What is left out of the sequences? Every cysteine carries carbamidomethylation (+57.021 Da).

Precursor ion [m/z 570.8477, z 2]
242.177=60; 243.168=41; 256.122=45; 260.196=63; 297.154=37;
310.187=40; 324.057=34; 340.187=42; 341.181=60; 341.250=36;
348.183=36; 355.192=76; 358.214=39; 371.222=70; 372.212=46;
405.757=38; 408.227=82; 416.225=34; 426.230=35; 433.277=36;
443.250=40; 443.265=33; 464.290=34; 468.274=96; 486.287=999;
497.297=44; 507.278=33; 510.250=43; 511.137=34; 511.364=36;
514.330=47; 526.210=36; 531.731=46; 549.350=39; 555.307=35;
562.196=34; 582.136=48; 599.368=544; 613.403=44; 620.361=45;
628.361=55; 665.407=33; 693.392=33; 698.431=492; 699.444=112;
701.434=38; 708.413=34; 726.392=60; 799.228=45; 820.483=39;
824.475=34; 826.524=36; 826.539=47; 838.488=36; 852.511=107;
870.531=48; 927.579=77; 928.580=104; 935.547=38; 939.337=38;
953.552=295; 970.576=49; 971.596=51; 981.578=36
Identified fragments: {"y2": 260.20, "y4": 486.29, "y5": 599.37, "y6": 698.43, "y7": 826.54, "y8": 927.58, "y8(2+)": 464.29, "b4": 443.27, "y2-NH3": 243.17, "y3-H2O": 371.22, "y3-NH3": 372.21, "y4-H2O": 468.27, "b3-H2O": 297.15, "b4-NH3": 426.23, "internal KVI": 341.25}
Match: [Carbamyl]-AVTKVIPELK
How sure: 45%
Other candidates: AVTK[Carbamyl]VIPELK (confidence 40%)
The fragments leave the site open.
Observed mass: 1139.681 Da

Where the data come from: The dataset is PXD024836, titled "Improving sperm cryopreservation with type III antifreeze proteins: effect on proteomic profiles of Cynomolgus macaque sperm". Recorded for this sample: organism: Macaca fascicularis; material: sperm. Enzyme: trypsin. The instrument was timsTOF Pro.